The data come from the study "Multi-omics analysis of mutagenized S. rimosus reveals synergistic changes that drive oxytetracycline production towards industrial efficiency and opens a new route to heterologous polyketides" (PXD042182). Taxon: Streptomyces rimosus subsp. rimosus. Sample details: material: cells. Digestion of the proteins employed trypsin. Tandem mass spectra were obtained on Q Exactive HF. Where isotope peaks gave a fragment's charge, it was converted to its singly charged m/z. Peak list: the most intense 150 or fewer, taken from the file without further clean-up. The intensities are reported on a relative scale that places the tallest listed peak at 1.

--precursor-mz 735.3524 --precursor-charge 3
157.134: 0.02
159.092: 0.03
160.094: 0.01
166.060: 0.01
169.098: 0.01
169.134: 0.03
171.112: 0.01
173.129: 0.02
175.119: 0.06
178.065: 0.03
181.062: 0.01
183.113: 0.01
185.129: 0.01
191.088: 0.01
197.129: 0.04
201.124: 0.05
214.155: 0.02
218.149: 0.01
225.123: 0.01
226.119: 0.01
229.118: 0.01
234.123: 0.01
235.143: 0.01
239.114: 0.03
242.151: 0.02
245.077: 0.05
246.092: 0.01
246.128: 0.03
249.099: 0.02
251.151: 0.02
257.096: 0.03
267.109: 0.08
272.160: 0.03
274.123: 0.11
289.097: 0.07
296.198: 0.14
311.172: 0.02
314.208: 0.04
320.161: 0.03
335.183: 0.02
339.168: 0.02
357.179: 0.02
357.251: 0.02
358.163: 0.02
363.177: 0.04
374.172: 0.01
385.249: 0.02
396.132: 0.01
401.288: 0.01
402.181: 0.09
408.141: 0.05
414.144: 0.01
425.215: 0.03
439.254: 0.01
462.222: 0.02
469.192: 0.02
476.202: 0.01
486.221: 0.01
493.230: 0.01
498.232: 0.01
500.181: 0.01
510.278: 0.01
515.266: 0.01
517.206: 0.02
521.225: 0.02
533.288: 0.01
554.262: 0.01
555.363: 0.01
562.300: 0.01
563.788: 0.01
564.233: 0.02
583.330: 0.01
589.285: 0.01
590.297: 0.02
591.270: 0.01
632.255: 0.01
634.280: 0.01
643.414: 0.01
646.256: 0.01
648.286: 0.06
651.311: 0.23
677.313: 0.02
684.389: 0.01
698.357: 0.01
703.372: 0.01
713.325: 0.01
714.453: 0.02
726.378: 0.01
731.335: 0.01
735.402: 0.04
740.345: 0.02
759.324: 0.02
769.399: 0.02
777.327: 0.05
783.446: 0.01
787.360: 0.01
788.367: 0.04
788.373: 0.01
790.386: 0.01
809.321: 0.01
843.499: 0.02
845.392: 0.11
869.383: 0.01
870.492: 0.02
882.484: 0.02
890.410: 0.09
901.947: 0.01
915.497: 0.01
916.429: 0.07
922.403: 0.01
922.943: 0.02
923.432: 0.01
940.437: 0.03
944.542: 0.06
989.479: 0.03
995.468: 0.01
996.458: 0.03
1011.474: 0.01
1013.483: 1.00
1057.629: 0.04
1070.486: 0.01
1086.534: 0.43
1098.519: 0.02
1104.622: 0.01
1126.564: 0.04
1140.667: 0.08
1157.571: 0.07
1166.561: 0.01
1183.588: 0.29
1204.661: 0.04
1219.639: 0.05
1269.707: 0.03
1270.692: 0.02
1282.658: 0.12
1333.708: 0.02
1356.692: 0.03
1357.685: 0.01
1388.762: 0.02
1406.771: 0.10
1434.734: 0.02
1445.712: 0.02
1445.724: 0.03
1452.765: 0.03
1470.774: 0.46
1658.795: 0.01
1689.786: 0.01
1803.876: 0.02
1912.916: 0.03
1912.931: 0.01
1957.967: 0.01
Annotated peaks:
169.098,int. PA
171.112,int. GL
175.119,y1
201.124,int. LD-CO
214.155,int. QL-CO
226.119,int. PAG
229.118,int. LD
242.151,int. QL
245.077,int. DE
246.128,a2
274.123,b2
289.097,int. C(cam)Q
320.161,int. YVG
357.179,int. QLD
358.163,int. LDE
363.177,int. PAGH
402.181,b3
408.141,int. DEY
425.215,y3
486.221,int. QLDE
515.266,b4
517.206,int. C(cam)QLD
521.225,int. LDEY
554.262,y4
563.788,y10(2+)
634.280,y5-NH3
651.311,y5
788.367,y6
845.392,y7
901.947,y16(2+)
916.429,y8
922.403,b7
995.468,y9-H2O
996.458,y9-NH3
1013.483,y9
1126.564,y10
1166.561,y11-NH3
1183.588,y11
1282.658,y12
1445.712,y13
1689.786,y15
1912.916,y17-H2O
Top hit: IC(cam)QLDEYVGLPAGHPESYR
Match confidence: 99%
Modified residues: carbamidomethylation on C2 | Bonds covered: 15 of 18 | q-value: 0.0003 | Species: Streptomyces rimosus